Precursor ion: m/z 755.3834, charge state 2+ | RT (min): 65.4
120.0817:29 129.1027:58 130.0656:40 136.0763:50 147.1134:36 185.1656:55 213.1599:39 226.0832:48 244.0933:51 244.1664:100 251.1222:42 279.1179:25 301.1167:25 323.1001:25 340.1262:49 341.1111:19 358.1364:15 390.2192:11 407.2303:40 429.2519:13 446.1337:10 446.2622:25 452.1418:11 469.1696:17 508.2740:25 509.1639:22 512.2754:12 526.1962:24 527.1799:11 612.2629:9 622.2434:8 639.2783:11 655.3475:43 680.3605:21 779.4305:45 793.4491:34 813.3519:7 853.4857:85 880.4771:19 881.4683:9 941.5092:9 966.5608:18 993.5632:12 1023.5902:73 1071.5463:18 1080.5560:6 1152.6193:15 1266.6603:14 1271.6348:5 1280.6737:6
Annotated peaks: 120.0817 -> F immonium, 129.1027 -> y1-H2O, 136.0763 -> Y immonium, 147.1134 -> y1, 185.1656 -> internal IV-CO, 213.1599 -> internal IV, 226.0832 -> b2-H2O, 244.0933 -> b2, 244.1664 -> y2, 301.1167 -> internal NEG, 340.1262 -> b3-H2O, 341.1111 -> b3-NH3, 358.1364 -> b3, 407.2303 -> y3, 469.1696 -> b4-H2O, 508.2740 -> y4, 526.1962 -> b5-H2O, 527.1799 -> b5-NH3, 639.2783 -> b6-H2O, 655.3475 -> y5, 853.4857 -> y7, 966.5608 -> y8, 1023.5902 -> y9
First choice: ENNEGIVVFTYPK (99%)
Formula: C69H104N16O22; Calculated mass: 1508.7511 Da; Precursor error: +0.8 ppm; Share of listed intensity explained: 66%; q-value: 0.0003; Protein match: Peroxiredoxin (PF3D7_1027300, Q8IJD0); Protein positions: 38-50; Organism: Plasmodium falciparum; Order not fixed by the main ion series: E1-N2

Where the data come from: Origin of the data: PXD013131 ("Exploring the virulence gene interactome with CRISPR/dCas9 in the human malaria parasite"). Sample species: Plasmodium falciparum 3D7. Conditions of this sample: strain: 3D7. enzyme=trypsin. Setup: Q Exactive HF-X, HCD.